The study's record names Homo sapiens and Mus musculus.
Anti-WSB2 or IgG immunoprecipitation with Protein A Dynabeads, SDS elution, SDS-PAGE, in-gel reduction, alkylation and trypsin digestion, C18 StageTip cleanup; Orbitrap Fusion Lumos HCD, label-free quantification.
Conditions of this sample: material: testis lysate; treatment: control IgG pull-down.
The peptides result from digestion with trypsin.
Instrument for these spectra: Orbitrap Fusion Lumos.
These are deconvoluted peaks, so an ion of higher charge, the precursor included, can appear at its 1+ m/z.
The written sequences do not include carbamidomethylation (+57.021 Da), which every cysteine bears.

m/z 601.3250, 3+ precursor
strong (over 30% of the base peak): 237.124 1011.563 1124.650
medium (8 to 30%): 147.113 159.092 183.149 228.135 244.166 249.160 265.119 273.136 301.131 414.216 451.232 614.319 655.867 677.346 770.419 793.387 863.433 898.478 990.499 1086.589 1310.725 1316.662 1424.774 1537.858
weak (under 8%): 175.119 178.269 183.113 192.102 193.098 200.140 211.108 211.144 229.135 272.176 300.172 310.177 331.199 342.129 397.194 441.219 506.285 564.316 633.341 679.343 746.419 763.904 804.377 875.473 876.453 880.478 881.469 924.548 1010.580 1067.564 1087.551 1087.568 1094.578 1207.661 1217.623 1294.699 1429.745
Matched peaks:
| m/z | ion |
|---|---|
| 147.113 | y1 |
| 159.092 | immonium W |
| 200.140 | int LN-CO |
| 228.135 | int LN |
| 237.124 | a2 |
| 244.166 | y2 |
| 265.119 | b2 |
| 272.176 | int WL-CO |
| 273.136 | int NW-CO |
| 300.172 | int WL |
| 301.131 | int NW |
| 331.199 | y3 |
| 414.216 | int LNW |
| 506.285 | y9++ |
| 614.319 | y6 |
| 655.867 | y11++ |
| 770.419 | y7 |
| 880.478 | y8-H2O |
| 898.478 | y8 |
| 1011.563 | y9 |
| 1124.650 | y10 |
| 1310.725 | y11 |
| 1424.774 | y12 |
| 1537.858 | y13 |
Call: TYLNWLLQRPGQ(deam)SPK - 0.95
Modified residues: deamidation on Q12
Error: +0.5 ppm
Explained intensity: 63%
Measured neutral mass: 1800.953 Da